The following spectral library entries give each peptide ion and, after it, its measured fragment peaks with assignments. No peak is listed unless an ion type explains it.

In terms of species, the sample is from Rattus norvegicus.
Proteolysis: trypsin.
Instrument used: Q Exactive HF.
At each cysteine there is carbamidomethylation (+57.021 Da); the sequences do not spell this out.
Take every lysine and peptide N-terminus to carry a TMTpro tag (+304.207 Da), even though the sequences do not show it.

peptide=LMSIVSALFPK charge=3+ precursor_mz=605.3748
(120.081 22) [imm. F]
(169.097 7) [int. VS-H2O]
(187.108 1) [int. VS]
(272.161 1) [int. SAL]
(305.215 6) [intact tag]
(390.304 1) [a1]
(418.299 8) [b1]
(451.320 28) [y1]
(548.373 100) [y2]
(549.339 9) [b2]
(618.361 21) [b3-H2O]
(636.371 46) [b3]
(695.442 16) [y3]
(721.460 7) [a4]
(731.445 19) [b4-H2O]
(749.455 64) [b4]
(808.525 2) [y4]
(848.524 19) [b5]
(917.545 39) [b6-H2O]
(935.556 14) [b6]
(988.582 17) [b7-H2O]
(1006.593 10) [b7]
(1119.678 3) [b8]
Assignment confidence: 99%

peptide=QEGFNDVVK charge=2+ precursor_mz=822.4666
(305.214 32) [intact tag]
(405.278 12) [a1]
(433.273 46) [b1]
(451.320 100) [y1]
(534.320 8) [a2]
(550.388 41) [y2]
(562.316 31) [b2]
(619.337 17) [b3]
(649.456 47) [y3]
(738.411 14) [a4]
(764.483 19) [y4]
(766.405 23) [b4]
(852.451 6) [a5]
(878.525 23) [y5]
(880.448 20) [b5]
(995.475 54) [b6]
(996.477 62) [b6 isotope]
(1025.598 8) [y6]
(1066.546 8) [a7]
(1077.522 7) [b7-NH3]
(1082.617 30) [y7]
(1094.544 67) [b7]
(1165.621 5) [a8]
(1176.588 7) [b8-NH3]
(1193.611 63) [b8]
(1211.658 26) [y8]
Assignment confidence: 99%